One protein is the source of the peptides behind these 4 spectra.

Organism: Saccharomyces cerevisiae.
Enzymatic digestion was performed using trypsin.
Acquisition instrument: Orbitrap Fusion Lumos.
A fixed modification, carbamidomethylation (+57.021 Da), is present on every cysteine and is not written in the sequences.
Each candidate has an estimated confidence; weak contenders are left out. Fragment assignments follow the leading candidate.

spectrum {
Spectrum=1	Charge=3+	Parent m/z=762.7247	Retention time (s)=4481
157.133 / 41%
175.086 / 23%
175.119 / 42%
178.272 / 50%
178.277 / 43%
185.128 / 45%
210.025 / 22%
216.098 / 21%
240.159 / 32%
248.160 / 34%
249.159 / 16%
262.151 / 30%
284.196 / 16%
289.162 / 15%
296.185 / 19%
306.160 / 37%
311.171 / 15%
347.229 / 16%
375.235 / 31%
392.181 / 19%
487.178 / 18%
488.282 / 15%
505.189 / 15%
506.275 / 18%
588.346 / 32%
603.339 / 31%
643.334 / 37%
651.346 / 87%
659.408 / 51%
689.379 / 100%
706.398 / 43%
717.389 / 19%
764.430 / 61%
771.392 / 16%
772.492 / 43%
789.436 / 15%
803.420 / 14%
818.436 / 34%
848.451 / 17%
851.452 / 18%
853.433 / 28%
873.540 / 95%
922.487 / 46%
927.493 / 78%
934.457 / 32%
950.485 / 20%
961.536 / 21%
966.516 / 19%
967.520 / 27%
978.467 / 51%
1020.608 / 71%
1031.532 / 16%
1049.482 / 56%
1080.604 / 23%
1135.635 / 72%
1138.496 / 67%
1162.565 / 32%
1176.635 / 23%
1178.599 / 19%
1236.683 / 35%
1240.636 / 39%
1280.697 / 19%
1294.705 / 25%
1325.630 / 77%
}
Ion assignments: 175.12: y1, 306.16: y2, 506.28: y4, 643.33: y5, 771.39: y6, 934.46: y7, 1049.48: y8, 1162.57: y9, 1325.63: y10, 848.45: b7, 961.54: b8
Peptide: KIYDLNTIYIDYQHLSMR
Posterior probability: 99%

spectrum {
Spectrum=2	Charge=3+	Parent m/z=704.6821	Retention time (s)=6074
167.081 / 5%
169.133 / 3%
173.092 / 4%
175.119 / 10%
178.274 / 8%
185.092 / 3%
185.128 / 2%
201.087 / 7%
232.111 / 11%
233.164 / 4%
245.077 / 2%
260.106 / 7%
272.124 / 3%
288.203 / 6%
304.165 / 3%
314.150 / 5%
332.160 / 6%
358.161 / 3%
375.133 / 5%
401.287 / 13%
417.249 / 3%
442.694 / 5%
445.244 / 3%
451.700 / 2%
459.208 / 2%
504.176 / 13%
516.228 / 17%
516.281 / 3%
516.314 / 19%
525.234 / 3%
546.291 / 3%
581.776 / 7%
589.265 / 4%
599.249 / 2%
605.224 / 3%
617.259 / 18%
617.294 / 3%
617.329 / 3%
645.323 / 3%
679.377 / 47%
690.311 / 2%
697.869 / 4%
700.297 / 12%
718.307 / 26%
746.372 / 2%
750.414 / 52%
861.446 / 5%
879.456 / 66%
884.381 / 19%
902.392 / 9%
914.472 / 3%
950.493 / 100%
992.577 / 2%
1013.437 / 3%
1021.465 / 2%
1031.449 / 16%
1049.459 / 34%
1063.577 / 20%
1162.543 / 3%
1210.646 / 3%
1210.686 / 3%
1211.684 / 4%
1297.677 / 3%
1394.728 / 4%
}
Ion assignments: 175.12: y1, 288.20: y2, 401.29: y3, 516.31: y4, 679.38: y5, 750.41: y6, 879.46: y7, 950.49: y8, 1063.58: y9, 1210.65: y10, 1297.68: y11, 1394.73: y12, 697.87: y12^2, 260.11: b2, 375.13: b3, 504.18: b4, 617.26: b5, 718.31: b6, 902.39: b8, 1049.46: b9, 1162.54: b10, 861.45: y7-H2O, 599.25: b5-H2O, 700.30: b6-H2O, 884.38: b8-H2O, 1031.45: b9-H2O, 232.11: a2, 589.27: a5, 690.31: a6, 1021.47: a9, 167.08: internal PS-H2O, 173.09: internal AE-CO, 185.09: internal PS, 185.13: internal IA, 201.09: internal AE, 245.08: internal DE, 272.12: internal AEA, 314.15: internal PSF-H2O, 332.16: internal PSF, 358.16: internal DEI, 445.24: internal PSFI, 459.21: internal DEIT, 516.28: internal PSFIA, 645.32: internal PSFIAE
Peptide: CVDEITPSFIAEAYDLLR
Posterior probability: 99%

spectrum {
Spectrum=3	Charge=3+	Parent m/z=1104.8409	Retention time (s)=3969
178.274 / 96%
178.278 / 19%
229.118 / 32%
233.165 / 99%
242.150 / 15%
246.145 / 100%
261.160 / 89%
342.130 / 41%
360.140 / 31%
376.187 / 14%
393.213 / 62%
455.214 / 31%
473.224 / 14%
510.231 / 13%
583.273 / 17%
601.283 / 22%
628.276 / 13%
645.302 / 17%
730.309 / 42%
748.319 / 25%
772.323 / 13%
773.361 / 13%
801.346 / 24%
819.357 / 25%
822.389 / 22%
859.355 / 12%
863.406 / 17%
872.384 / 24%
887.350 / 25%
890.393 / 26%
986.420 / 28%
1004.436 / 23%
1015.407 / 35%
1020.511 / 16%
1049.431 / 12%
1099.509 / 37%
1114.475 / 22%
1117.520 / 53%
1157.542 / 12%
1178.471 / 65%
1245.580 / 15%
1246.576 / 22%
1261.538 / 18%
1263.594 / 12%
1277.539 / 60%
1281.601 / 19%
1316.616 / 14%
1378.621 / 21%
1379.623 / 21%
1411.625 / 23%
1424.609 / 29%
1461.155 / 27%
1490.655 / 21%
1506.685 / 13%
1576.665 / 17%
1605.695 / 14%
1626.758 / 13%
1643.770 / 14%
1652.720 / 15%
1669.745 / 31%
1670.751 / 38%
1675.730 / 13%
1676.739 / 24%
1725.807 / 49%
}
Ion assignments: 246.15: y2, 393.21: y3, 1020.51: y8, 1263.59: y10, 1378.62: y11, 1506.69: y12, 1669.75: y13, 360.14: b3, 473.22: b4, 601.28: b5, 748.32: b6, 819.36: b7, 890.39: b8, 1004.44: b9, 1117.52: b10, 1245.58: b11, 1316.62: b12, 1643.77: b15, 229.12: y2-NH3, 376.19: y3-NH3, 1246.58: y10-NH3, 1652.72: y13-NH3, 342.13: b3-H2O, 455.21: b4-H2O, 583.27: b5-H2O, 730.31: b6-H2O, 801.35: b7-H2O, 872.38: b8-H2O, 986.42: b9-H2O, 1099.51: b10-H2O, 233.17: internal FL-CO, 242.15: internal LQ, 261.16: internal FL, 1379.62: y11 13C, 1670.75: y13 13C
Peptide: ETELQM[+15.9949]AANLQANNVYQDNERDQEVFLN
Posterior probability: 99%

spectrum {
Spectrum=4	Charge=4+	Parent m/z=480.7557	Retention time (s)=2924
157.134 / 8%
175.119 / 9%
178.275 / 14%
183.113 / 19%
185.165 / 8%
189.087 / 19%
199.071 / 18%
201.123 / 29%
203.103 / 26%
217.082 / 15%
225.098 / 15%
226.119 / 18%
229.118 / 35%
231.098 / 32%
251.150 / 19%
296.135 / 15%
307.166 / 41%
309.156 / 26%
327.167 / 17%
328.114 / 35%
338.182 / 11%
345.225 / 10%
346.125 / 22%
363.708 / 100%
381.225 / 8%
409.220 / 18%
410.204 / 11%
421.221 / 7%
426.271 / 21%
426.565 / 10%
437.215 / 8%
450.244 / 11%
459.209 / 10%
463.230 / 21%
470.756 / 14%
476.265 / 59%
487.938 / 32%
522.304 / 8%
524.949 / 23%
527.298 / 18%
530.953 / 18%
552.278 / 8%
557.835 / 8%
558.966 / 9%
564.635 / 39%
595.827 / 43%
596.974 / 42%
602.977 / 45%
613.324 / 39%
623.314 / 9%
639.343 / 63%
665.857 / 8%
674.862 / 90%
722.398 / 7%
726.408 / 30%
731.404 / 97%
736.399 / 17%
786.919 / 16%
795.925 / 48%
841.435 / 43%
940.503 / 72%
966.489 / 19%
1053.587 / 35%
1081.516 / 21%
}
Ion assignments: 175.12: y1, 345.23: y2, 476.27: y3, 613.32: y4, 307.17: y4^2, 726.41: y5, 363.71: y5^2, 841.44: y6, 421.22: y6^2, 940.50: y7, 470.76: y7^2, 1053.59: y8, 527.30: y8^2, 595.83: y9^2, 639.34: y10^2, 426.57: y10^3, 674.86: y11^2, 450.24: y11^3, 731.40: y12^2, 487.94: y12^3, 795.93: y13^2, 530.95: y13^3, 564.64: y14^3, 602.98: y15^3, 229.12: b2, 459.21: b4, 665.86: y11-H2O^2, 722.40: y12-H2O^2, 786.92: y13-H2O^2, 201.12: a2, 189.09: internal DT-CO, 199.07: internal DT-H2O, 203.10: internal TE-CO, 217.08: internal DT, 225.10: internal SH, 231.10: internal TE, 251.15: internal HI, 296.14: internal ASH, 328.11: internal DTE-H2O, 338.18: internal SHI, 346.13: internal DTE, 409.22: internal LASH
Peptide: IDTELASHIVDLHMK[+42.0106]R
Posterior probability: 90%

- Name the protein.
  DNA replication licensing factor MCM6 (MCM6, P53091).

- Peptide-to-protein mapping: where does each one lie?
  KIYDLNTIYIDYQHLSMR (144-161), ETELQMAANLQANNVYQDNERDQEVFLN (479-506), IDTELASHIVDLHMKR (723-738), CVDEITPSFIAEAYDLLR (815-832).

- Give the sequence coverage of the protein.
  80 of 1017 residues, which is 8%.